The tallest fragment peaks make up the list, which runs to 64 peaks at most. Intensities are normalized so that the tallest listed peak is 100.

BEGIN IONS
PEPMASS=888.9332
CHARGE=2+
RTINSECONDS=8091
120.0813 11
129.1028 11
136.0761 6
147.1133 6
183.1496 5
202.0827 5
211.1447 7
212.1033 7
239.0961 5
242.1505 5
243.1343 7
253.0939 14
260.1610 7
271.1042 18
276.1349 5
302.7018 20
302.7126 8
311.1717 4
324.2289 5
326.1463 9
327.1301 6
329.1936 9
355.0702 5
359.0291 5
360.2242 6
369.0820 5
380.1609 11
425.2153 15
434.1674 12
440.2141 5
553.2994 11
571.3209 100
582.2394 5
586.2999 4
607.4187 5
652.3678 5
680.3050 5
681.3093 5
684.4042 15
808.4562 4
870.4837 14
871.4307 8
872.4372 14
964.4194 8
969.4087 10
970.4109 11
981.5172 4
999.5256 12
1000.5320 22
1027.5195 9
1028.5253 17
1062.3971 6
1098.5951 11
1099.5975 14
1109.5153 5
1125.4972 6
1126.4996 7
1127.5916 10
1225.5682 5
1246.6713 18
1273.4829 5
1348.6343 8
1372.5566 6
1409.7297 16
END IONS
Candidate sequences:
  NDPLLVGVPAS(+79.97)ENPFK (prob. 0.90)
PTMs: phosphorylation on S11; Calculated monoisotopic mass: 1775.8495 Da; Bond coverage: 6 of 15; Protein: Guanine nucleotide-binding protein G(I)/G(S)/G(O) subunit gamma-7 (GNG7, O60262); Location: 45-60; Protein's organism: Homo sapiens; Observed mass: 1775.852 Da
Interpreted peaks: 970.4109: y8 13C, 120.0813: Imm-F, 553.2994: b5, 129.1028: y1-H2O, 969.4087: y8, 1027.5195: y10-H3PO4, 871.4307: y8-H3PO4, 1126.4996: y10 13C, 147.1133: y1, 327.1301: b3, 1125.4972: y10, 652.3678: b6, 440.2141: b4, 202.0827: a2, 808.4562: b8

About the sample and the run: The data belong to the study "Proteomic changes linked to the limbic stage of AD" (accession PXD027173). The sample was sourced from Homo sapiens. The sample: material: brain tissue, hippocampal formation; clinical group: Alzheimer's disease (Braak stage III-IV); extract: Fe(III)-IMAC phosphopeptide enrichment. Proteins were cut into peptides with trypsin. Fragment spectra were generated by HCD and measured on Q Exactive HF.